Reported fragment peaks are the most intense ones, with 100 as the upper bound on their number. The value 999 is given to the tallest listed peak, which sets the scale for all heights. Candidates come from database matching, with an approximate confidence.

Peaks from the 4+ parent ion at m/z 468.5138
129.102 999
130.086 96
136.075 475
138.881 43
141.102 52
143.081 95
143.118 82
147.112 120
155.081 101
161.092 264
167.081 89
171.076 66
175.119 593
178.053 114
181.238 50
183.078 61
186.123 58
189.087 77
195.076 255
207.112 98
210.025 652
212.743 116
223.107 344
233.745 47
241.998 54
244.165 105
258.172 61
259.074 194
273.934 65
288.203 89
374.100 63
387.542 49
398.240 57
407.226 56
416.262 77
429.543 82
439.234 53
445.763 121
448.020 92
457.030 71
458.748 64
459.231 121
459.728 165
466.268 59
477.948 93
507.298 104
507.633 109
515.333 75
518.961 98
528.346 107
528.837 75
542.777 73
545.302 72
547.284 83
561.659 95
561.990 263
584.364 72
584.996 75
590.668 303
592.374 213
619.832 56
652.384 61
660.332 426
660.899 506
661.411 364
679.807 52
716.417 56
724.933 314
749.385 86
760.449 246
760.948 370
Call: TSYAQHQQVRQIRKK
Conf.: secure, 99%
Runners-up: none in contention
Calculated monoisotopic mass: 1870.0286 Da | Matched intensity: 41% | Observed mass: 1870.026 Da | Residues whose order the peaks leave open: Q8-K14
Peak identities: 147.11 y1, 528.35 y8++, 592.37 y9++, 660.90 y10++, 724.93 y11++, 760.45 y12++, 507.30 y12+++, 561.66 y13+++, 590.67 y14+++, 189.09 b2, 129.10 y1-H2O, 130.09 y1-NH3, 652.38 y10-NH3++, 716.42 y11-NH3++, 171.08 b2-H2O, 161.09 a2, 136.08 imm. Y, 507.63 y12+++ iso1, 760.95 y12++ iso1

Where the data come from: The sample was prepared from Homo sapiens. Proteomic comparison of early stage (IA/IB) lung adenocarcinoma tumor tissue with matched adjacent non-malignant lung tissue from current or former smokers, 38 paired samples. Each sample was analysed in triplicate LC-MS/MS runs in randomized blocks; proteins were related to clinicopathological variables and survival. Recorded for this sample: material: lung tissue; clinical group: lung adenocarcinoma tumor; method: nanoLC-MS/MS, Q Exactive Plus, data-dependent, label-free. Peptides were generated by digestion with trypsin. Fragmentation: HCD.